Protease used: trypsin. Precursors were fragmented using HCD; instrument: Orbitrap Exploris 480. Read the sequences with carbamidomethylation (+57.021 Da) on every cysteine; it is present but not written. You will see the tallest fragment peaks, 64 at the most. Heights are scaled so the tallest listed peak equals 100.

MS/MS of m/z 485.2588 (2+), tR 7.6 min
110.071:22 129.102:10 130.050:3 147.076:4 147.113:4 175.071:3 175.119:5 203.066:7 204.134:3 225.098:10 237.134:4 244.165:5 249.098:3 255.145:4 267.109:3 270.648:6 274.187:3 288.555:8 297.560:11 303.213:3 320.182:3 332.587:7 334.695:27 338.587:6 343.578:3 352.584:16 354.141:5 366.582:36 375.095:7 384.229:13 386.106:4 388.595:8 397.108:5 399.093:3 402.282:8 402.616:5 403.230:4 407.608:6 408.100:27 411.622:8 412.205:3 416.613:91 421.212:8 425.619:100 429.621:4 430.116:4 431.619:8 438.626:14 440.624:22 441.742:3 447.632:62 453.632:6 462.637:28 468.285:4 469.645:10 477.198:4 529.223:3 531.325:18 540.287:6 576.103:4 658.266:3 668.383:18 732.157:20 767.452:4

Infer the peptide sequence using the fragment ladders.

A neutral mass of 968.503 Da follows from the precursor at m/z 485.2588 with charge 2+.

y ladder (C-terminus first), start = water + proton (19.018):
y1 147.113: +128.095 = K
y2 303.213: +156.100 = R
y3 402.282: +99.069 = V
y4 531.325: +129.043 = E
y5 668.383: +137.058 = H
y6 767.452: +99.069 = V
Taking the last y ion from MH+ leaves 202.06 = a gap, perhaps A + M, or D + S

Result: [202.06 Da]VHEVRK, incomplete where a mass is shown.

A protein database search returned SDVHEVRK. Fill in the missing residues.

202.06: SD, 202.059 by calculation
Calculated mass 968.504 Da; observed 968.503 Da.

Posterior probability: 0.99
Marked peaks: y1 = 147.113 | y2 = 303.213 | y3 = 402.282 | y4 = 531.325 | y5 = 668.383 | y5++ = 334.695 | y6 = 767.452 | y6++ = 384.229 | y7++ = 441.742 | b2 = 203.066 | b7++ = 412.205 | y1-H2O = 129.102 | a2 = 175.071 | Imm-H = 110.071